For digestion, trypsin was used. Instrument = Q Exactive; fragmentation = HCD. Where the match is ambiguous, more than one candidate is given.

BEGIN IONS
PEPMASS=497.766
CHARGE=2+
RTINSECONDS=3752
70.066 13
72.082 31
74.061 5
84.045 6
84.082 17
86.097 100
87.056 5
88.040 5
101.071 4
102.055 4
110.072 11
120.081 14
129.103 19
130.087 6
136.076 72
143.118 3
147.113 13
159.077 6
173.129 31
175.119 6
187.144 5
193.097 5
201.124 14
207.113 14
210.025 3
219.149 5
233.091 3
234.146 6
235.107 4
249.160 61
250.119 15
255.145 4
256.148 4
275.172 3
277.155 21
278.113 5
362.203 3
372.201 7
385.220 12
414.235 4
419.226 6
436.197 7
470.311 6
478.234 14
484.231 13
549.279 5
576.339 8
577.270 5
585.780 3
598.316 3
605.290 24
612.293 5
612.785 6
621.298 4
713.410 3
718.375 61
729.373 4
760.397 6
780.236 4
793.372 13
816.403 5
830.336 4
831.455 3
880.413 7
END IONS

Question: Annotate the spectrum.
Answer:
147.113: y1+ +K
275.172: y2+ +Q
419.226: y4+ +SG
605.290: y6+ +GE
718.375: y7+ +I
831.455: y8+ +I
277.155: b2+ +YI
129.103: y1-H2O+
130.087: y1-NH3+
249.160: a2+
84.045: immonium E-H2O
84.082: immonium K-NH3
86.097: immonium L/I
101.071: immonium Q
102.055: immonium E
136.076: immonium Y

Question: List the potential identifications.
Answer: YIIGESGQK [firm]

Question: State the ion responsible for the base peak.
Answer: The signal at m/z 86.097 is annotated immonium L/I: the immonium ion of leucine or isoleucine.

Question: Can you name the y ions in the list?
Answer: y1, y2, y4, y6, y7 and y8.

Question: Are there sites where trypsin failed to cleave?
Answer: Zero missed sites.